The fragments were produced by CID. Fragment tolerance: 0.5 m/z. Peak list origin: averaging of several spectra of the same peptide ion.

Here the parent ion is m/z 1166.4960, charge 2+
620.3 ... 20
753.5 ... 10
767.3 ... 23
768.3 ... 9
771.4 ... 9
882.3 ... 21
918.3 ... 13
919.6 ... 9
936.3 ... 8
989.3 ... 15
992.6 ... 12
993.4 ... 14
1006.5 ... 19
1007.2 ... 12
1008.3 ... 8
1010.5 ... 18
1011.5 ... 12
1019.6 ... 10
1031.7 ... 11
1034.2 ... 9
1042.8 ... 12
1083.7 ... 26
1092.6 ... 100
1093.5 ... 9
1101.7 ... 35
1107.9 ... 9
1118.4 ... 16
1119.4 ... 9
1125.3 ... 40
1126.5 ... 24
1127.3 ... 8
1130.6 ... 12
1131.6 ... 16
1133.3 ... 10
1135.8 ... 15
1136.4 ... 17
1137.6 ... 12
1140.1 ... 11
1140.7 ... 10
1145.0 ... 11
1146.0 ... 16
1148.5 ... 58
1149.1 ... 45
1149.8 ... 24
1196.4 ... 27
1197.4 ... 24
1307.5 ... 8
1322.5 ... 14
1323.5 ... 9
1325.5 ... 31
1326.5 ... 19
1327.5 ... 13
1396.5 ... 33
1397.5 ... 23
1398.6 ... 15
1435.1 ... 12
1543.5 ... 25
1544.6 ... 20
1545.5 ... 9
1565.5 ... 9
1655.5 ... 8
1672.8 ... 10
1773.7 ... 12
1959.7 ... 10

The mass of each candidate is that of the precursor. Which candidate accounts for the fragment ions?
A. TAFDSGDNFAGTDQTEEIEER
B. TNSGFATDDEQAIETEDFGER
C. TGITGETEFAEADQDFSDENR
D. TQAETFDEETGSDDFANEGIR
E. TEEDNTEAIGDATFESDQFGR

It is C, TGITGETEFAEADQDFSDENR.

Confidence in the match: almost certain
Matched peaks: y5 at 620.3, y6 at 767.3, y7 at 882.3, y8 at 1010.5, y9 at 1125.3, y10 at 1196.4, y11 at 1325.5, y12 at 1396.5, y13 at 1543.5, y15 at 1773.7, y17 at 1959.7, b9 at 936.3, b11 at 1136.4, b13 at 1322.5, b15 at 1565.5, y8-NH3 at 993.4, y11-H2O at 1307.5, b9-H2O at 918.3, b11-H2O at 1118.4, y6 iso1 at 768.3, y8 iso1 at 1011.5, b11-H2O iso1 at 1119.4, y9 iso1 at 1126.5, b11 iso1 at 1137.6, y10 iso1 at 1197.4, b13 iso1 at 1323.5, y11 iso1 at 1326.5, y12 iso1 at 1397.5, y13 iso1 at 1544.6